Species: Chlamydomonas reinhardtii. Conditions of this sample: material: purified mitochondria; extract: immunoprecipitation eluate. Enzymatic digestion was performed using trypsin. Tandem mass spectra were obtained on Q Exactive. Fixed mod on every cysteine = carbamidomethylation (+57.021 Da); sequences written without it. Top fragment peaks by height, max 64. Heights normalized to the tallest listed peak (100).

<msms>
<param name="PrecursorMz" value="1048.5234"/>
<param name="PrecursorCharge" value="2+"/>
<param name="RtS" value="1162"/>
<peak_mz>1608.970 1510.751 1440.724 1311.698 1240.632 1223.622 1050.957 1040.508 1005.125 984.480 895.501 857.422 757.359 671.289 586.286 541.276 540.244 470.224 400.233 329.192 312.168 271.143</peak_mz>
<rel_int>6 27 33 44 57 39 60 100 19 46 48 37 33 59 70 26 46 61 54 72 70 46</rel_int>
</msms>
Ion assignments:
- 329.192: y3+ +PGR
- 400.233: y4+ +A
- 1240.632: y13+
- 1510.751: y16+ +AQA
- 984.480: y21++
- 586.286: b7+
- 312.168: y3-NH3+
- 1223.622: y13-NH3+
Leading candidate: AGSEAAVAQATPTEQAAAAAPGR [tentative, 60%]
Measured neutral mass: 2095.032 Da